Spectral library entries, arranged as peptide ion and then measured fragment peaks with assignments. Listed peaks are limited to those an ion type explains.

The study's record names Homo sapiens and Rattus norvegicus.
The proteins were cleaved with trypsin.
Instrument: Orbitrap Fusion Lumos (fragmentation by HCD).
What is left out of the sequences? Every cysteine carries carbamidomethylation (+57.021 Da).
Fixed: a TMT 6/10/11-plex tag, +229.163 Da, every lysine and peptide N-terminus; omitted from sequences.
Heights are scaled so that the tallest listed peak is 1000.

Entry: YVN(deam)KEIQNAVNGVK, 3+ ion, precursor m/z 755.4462
mz[101.0716]=117 "immonium Q";
mz[230.1716]=1000 "cleaved tag";
mz[365.2407]=77 "a1";
mz[376.2780]=473 "y1";
mz[393.2357]=210 "b1";
mz[464.3109]=49 "a2";
mz[475.3479]=78 "y2";
mz[492.3065]=82 "b2";
mz[532.3688]=133 "y3";
mz[547.3221]=68 "b5²⁺";
mz[607.3329]=362 "b3";
mz[629.3855]=37 "y4-NH3";
mz[646.4141]=181 "y4";
mz[667.8938]=67 "b7²⁺";
mz[724.9155]=109 "b8²⁺";
mz[745.4849]=67 "y5";
mz[760.4326]=47 "b9²⁺";
mz[760.9354]=67 "b9²⁺ 13C";
mz[816.5191]=37 "y6";
mz[829.5089]=84 "y11²⁺";
mz[930.5672]=53 "y7";
mz[1041.5927]=36 "y8-NH3"
ID confidence: 99%

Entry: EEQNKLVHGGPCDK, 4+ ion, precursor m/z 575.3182
mz[110.0721]=459 "immonium H";
mz[133.0439]=64 "immonium C(cam)";
mz[195.0891]=102 "internal HG";
mz[230.0975]=97 "internal PC-CO";
mz[230.1719]=1000 "cleaved tag";
mz[252.1113]=49 "internal HGG";
mz[258.0930]=80 "internal PC";
mz[359.2155]=75 "b1";
mz[374.6996]=238 "y4²⁺";
mz[376.2784]=787 "y1";
mz[479.6166]=52 "b8³⁺";
mz[488.2584]=91 "b2";
mz[491.3061]=274 "y2";
mz[500.2502]=57 "y7²⁺";
mz[544.3151]=744 "b5²⁺";
mz[600.8575]=762 "b6²⁺";
mz[616.3187]=105 "b3";
mz[650.3922]=517 "b7²⁺";
mz[651.3386]=323 "y3";
mz[718.9225]=67 "b8²⁺";
mz[730.3602]=59 "b4";
mz[748.3916]=213 "y4";
mz[775.9445]=56 "b10²⁺";
mz[805.4142]=176 "y5";
mz[862.4348]=312 "y6";
mz[999.4956]=85 "y7"
ID confidence: 99%

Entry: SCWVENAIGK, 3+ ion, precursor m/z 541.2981
mz[102.0557]=53 "immonium E";
mz[158.0935]=47 "internal NA-CO";
mz[159.0928]=144 "immonium W";
mz[186.0886]=43 "internal NA";
mz[201.1248]=65 "internal VE-CO";
mz[226.0839]=90 "internal EN-H2O";
mz[229.1200]=30 "internal VE";
mz[230.1718]=383 "cleaved tag";
mz[244.0947]=42 "internal EN";
mz[317.2044]=56 "b1";
mz[376.2784]=404 "y1";
mz[433.3004]=1000 "y2";
mz[449.2413]=50 "a2";
mz[477.2364]=316 "b2";
mz[546.3854]=324 "y3";
mz[617.4230]=71 "y4";
mz[635.3223]=201 "a3";
mz[663.3171]=453 "b3";
mz[731.4661]=59 "y5";
mz[734.3910]=90 "a4";
mz[762.3859]=251 "b4";
mz[863.4347]=34 "a5";
mz[891.4297]=217 "b5";
mz[1005.4739]=123 "b6";
mz[1076.5115]=38 "b7"
ID confidence: 99%